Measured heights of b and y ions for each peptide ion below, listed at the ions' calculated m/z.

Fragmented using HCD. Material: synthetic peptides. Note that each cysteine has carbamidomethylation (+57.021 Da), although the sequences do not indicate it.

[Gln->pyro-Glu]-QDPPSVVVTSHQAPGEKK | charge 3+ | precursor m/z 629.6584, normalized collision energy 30
147.113: 85 <y1>
227.066: 28 <b2>
275.208: 113 <y2>
324.119: 282 <b3>
421.172: 56 <b4>
447.743: 56 <y8^2+>
461.272: 14 <y4>
491.259: 56 <y9^2+>
508.204: 70 <b5>
541.783: 183 <y10^2+>
558.325: 183 <y5>
591.317: 254 <y11^2+>
607.272: 28 <b6>
629.362: 1000 <y6>
640.852: 591 <y12^2+>
690.386: 211 <y13^2+>
706.341: 28 <b7>
733.902: 254 <y14^2+>
757.420: 56 <y7>
782.428: 789 <y15^2+>
830.954: 99 <y16^2+>
894.479: 42 <y8>
981.511: 28 <y9>
1082.559: 85 <y10>
1181.627: 42 <y11>

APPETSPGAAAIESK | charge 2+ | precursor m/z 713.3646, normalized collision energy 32
147.113: 110 <y1>
169.097: 400 <b2>
234.145: 120 <y2>
266.150: 30 <b3>
395.193: 40 <b4>
476.271: 50 <y4>
496.240: 40 <b5>
547.309: 40 <y5>
583.272: 50 <b6>
629.320: 120 <y13^2+>
677.846: 1000 <y14^2+>
843.457: 470 <y9>
930.489: 130 <y10>
1031.537: 200 <y11>
1160.579: 60 <y12>
1257.632: 680 <y13>

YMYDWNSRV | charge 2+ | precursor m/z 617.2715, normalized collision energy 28
274.187: 10 <y2>
295.111: 220 <b2>
361.219: 30 <y3>
458.174: 10 <b3>
470.220: 20 <y7^2+>
475.262: 100 <y4>
535.740: 10 <y8^2+>
573.201: 30 <b4>
661.342: 300 <y5>
776.369: 360 <y6>
939.432: 1000 <y7>
1070.472: 150 <y8>

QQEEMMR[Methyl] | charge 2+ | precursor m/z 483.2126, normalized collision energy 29
189.135: 360 <y1>
257.124: 60 <b2>
320.175: 420 <y2>
451.216: 600 <y3>
580.258: 490 <y4>
709.301: 1000 <y5>
837.359: 80 <y6>

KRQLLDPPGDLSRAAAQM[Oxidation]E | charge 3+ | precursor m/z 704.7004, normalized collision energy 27
148.060: 130 <y1>
295.096: 280 <y2>
377.732: 330 <b6^2+>
423.154: 30 <y3>
426.259: 120 <b7^2+>
474.785: 60 <b8^2+>
494.192: 50 <y4>
503.296: 30 <b9^2+>
526.346: 20 <b4>
560.809: 70 <b10^2+>
617.351: 60 <b11^2+>
631.296: 100 <y12^2+>
639.430: 60 <b5>
660.867: 30 <b12^2+>
679.822: 780 <y13^2+>
738.918: 20 <b13^2+>
754.457: 1000 <b6>
774.436: 30 <b14^2+>
809.955: 160 <b15^2+>
845.473: 190 <b16^2+>
851.510: 50 <b7>
879.399: 50 <y8>
909.503: 340 <b17^2+>
983.020: 30 <b18^2+>
992.483: 30 <y9>
1107.510: 20 <y10>
1164.531: 40 <y11>
1261.584: 50 <y12>
1358.637: 30 <y13>

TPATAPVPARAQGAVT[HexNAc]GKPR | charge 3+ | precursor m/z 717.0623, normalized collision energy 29
199.108: 80 <b2>
270.145: 110 <b3>
371.193: 80 <b4>
442.230: 140 <b5>
638.351: 10 <b7>
756.418: 70 <y13^2+>
805.952: 20 <y14^2+>
806.441: 10 <b9>
854.479: 1000 <y15^2+>
889.997: 230 <y16^2+>
940.521: 230 <y17^2+>
976.040: 160 <y18^2+>

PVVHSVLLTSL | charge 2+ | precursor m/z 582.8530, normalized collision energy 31
132.102: 300 <y1>
197.128: 160 <b2>
219.134: 1000 <y2>
310.182: 130 <b6^2+>
320.182: 170 <y3>
366.724: 440 <b7^2+>
423.266: 90 <b8^2+>
433.256: 130 <b4>
473.790: 70 <b9^2+>
520.288: 130 <b5>
619.356: 350 <b6>
732.450: 850 <y7>
845.524: 450 <b8>
946.572: 180 <b9>

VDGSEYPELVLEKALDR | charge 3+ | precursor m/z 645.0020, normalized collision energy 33
175.119: 180 <y1>
215.103: 340 <b2>
272.124: 80 <b3>
290.146: 30 <y2>
359.156: 20 <b4>
403.230: 40 <y3>
422.748: 30 <y7^2+>
472.282: 30 <y8^2+>
474.267: 140 <y4>
528.824: 90 <y9^2+>
593.346: 50 <y10^2+>
602.362: 160 <y5>
641.872: 1000 <y11^2+>
723.404: 330 <y12^2+>
731.405: 190 <y6>
787.925: 50 <y13^2+>
831.441: 20 <y14^2+>
844.489: 350 <y7>
859.952: 110 <y15^2+>
917.465: 90 <y16^2+>
943.557: 200 <y8>
990.441: 10 <b9>
1056.641: 120 <y9>
1185.684: 80 <y10>
1282.737: 430 <y11>
1445.800: 30 <y12>

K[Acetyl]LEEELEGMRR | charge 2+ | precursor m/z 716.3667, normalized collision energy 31
175.119: 930 <y1>
284.197: 980 <b2>
381.208: 90 <y6^2+>
413.239: 580 <b3>
445.729: 520 <y7^2+>
510.251: 1000 <y8^2+>
519.282: 710 <y4>
542.282: 160 <b4>
574.772: 270 <y9^2+>
631.314: 620 <y10^2+>
671.325: 300 <b5>
761.409: 300 <y6>
890.451: 150 <y7>
1148.536: 290 <y9>
1257.614: 530 <b10>

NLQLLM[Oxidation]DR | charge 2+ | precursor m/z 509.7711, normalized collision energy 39
175.119: 1000 <y1>
228.134: 490 <b2>
275.636: 78 <y4^2+>
290.146: 255 <y2>
356.193: 451 <b3>
437.181: 451 <y3>
550.265: 784 <y4>
663.349: 824 <y5>
791.408: 549 <y6>

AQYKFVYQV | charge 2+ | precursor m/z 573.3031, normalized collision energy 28
118.086: 240 <y1>
200.103: 920 <b2>
246.145: 280 <y2>
363.166: 150 <b3>
369.203: 30 <b6^2+>
409.208: 150 <y3>
450.734: 100 <b7^2+>
491.261: 80 <b4>
508.277: 20 <y4>
514.764: 40 <b8^2+>
638.330: 240 <b5>
655.345: 40 <y5>
737.398: 1000 <b6>
783.440: 150 <y6>
900.461: 720 <b7>
946.503: 520 <y7>
1028.520: 120 <b8>

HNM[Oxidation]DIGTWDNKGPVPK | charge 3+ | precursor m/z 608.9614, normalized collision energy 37
147.113: 240 <y1>
200.076: 20 <b3^2+>
244.166: 1000 <y2>
252.109: 240 <b2>
257.589: 10 <b4^2+>
343.234: 20 <y3>
370.227: 30 <y7^2+>
399.145: 40 <b3>
440.287: 40 <y4>
497.308: 200 <y5>
514.171: 250 <b4>
520.780: 20 <y9^2+>
625.403: 60 <y6>
627.255: 130 <b5>
664.788: 10 <b11^2+>
684.277: 160 <b6>
693.299: 50 <b12^2+>
739.446: 90 <y7>
741.825: 10 <b13^2+>
785.325: 90 <b7>
854.473: 160 <y8>
971.404: 20 <b8>
1040.552: 50 <y9>
1086.431: 30 <b9>
1141.600: 10 <y10>
1198.621: 40 <y11>
1200.474: 30 <b10>

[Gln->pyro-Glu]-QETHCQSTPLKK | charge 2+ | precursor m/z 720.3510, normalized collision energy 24
147.113: 630 <y1>
275.208: 500 <y2>
479.188: 520 <b4>
485.345: 1000 <y4>
549.790: 510 <y9^2+>
586.392: 140 <y5>
600.314: 750 <y10^2+>
639.219: 330 <b5>
673.424: 300 <y6>
767.278: 350 <b6>
801.483: 310 <y7>
854.310: 150 <b7>
955.357: 830 <b8>
961.514: 600 <y8>
1165.494: 990 <b10>
1293.589: 530 <b11>

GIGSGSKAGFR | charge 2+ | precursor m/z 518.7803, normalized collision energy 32
171.113: 240 <b2>
175.119: 60 <y1>
228.134: 80 <b3>
289.674: 10 <y5^2+>
315.166: 30 <b4>
322.187: 10 <y2>
333.190: 20 <y6^2+>
361.701: 90 <y7^2+>
379.209: 90 <y3>
405.217: 210 <y8^2+>
433.728: 1000 <y9^2+>
450.246: 200 <y4>
490.270: 130 <y10^2+>
578.341: 90 <y5>
658.352: 10 <b8>
665.373: 90 <y6>
722.394: 220 <y7>
809.426: 110 <y8>
866.448: 680 <y9>